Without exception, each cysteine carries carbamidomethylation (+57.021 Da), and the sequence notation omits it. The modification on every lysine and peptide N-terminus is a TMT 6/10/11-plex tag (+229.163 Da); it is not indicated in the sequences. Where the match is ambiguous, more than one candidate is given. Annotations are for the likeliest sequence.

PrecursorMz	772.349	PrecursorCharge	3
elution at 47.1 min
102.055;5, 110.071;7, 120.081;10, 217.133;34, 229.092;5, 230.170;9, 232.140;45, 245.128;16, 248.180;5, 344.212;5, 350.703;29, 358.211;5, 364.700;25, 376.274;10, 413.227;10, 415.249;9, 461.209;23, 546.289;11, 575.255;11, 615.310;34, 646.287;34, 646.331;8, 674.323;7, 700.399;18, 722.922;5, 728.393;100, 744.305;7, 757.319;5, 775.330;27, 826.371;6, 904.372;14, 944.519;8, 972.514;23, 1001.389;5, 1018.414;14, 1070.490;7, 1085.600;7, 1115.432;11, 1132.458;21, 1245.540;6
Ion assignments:
  102.06 immonium E
  120.08 immonium F
  217.13 int PF-CO
  229.09 int NN
  230.17 tag ion
  232.14 y2
  245.13 int PF
  344.21 b1
  358.21 int LPF
  415.25 b2
  461.21 y5
  546.29 b3
  615.31 b4-H3PO4
  646.29 y7
  728.39 b5-H3PO4
  757.32 y8-H2O
  775.33 y8
  826.37 b5
  904.37 y9
  972.51 b7-H3PO4
  1001.39 y10-NH3
  1018.41 y10
  1070.49 b7
  1085.60 b8-H3PO4
  1115.43 y11-NH3
  1132.46 y11
  1245.54 y12
Candidate: NAMS[+79.9663]LPFLNNEEGQGGDGR, 99%
PTMs: phosphorylation on S4; Share of listed intensity explained: 77%; Cleavages seen: 12 of 18; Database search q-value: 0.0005

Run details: Organism(s): Danio rerio. Peptides were generated by digestion with trypsin. Fragmentation was carried out by HCD, with Q Exactive Plus as the instrument.